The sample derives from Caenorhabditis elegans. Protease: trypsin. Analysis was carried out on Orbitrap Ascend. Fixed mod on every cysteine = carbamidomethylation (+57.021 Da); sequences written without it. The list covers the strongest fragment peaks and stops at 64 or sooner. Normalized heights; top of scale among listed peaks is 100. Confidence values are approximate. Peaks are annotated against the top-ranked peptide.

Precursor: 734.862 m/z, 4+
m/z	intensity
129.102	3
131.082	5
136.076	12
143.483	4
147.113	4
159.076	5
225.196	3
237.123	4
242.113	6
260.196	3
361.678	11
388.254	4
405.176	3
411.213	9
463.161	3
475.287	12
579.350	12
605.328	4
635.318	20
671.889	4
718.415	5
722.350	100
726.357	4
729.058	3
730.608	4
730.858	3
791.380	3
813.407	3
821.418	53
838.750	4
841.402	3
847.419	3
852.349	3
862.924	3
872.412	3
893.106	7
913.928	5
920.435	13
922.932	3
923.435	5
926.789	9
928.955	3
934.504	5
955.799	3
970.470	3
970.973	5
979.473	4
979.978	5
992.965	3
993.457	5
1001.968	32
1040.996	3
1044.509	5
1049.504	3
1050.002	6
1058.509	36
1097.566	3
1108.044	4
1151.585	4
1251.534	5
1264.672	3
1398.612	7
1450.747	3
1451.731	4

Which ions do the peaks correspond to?
- 147.113: y1 +K
- 260.196: y2 +L
- 388.254: y4 +GA
- 475.287: y5 +S
- 635.318: y6 +C
- 722.350: y7 +S
- 361.678: y7 2+
- 821.418: y8 +V
- 411.213: y8 2+
- 934.504: y9 +L
- 1097.566: y10 +Y
- 838.750: y21 3+
- 893.106: y22 3+ +Y
- 926.789: y23 3+ +T
- 955.799: y24 3+ +S
- 159.076: b2 +AS
- 852.349: b7
- 1251.534: b10 +ENR
- 1398.612: b11 +F
- 862.924: b14 2+ +KVV
- 920.435: b15 2+ +D
- 1001.968: b16 2+ +Y
- 1058.509: b17 2+ +L
- 1108.044: b18 2+ +V
- 129.102: y1-H2O
- 242.113: b3-H2O
- 405.176: b4-H2O
- 992.965: b16-H2O 2+
- 993.457: b16-NH3 2+
- 1049.504: b17-H2O 2+
- 1050.002: b17-NH3 2+
- 131.082: a2
- 730.608: parent-NH3 4+
- 979.473: parent 3+
- 136.076: Y immonium
- 730.858: parent-NH3 4+ 13C

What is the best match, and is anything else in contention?
ASTYENWENRFKVVDYLVSCSGALK - 99%

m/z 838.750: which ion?
The peak at m/z 838.750 comes from y21 3+, that is, the last 21 residues (ENWENRFKVVDYLVSCSGALK), charge 3+.

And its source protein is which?
Condensin complex subunit 1 (dpy-28, Q9U2M1), residues 97 to 121.